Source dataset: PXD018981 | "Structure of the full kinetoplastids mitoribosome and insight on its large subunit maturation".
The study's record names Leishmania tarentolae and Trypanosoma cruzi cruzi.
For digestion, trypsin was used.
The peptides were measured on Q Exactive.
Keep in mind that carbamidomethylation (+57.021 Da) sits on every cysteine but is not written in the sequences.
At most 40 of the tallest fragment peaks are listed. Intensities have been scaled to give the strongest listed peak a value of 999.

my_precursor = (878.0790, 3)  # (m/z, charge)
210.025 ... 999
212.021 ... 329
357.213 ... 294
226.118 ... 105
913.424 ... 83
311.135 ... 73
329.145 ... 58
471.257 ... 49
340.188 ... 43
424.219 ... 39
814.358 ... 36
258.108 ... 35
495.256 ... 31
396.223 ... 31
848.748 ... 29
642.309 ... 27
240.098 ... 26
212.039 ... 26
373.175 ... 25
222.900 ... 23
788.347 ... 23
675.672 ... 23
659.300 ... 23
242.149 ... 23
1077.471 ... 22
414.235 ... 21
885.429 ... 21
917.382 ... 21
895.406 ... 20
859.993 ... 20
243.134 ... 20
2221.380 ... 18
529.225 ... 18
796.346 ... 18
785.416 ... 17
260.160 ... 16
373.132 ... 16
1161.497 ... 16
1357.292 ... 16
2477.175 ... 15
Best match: EQAIAEGDVPSSTSSSATEAATANPQL
Probability: 0.90
PTMs: none
Mass error: +0.2 ppm
Neutral mass: 2631.215 Da
Peak assignments:
m/z 260.160: y2
m/z 357.213: y3
m/z 471.257: y4
m/z 785.416: y8
m/z 258.108: b2
m/z 329.145: b3
m/z 642.309: b6
m/z 814.358: b8
m/z 913.424: b9
m/z 242.149: y2-H2O
m/z 243.134: y2-NH3
m/z 340.188: y3-NH3
m/z 240.098: b2-H2O
m/z 311.135: b3-H2O
m/z 424.219: b4-H2O
m/z 495.256: b5-H2O
m/z 796.346: b8-H2O
m/z 885.429: a9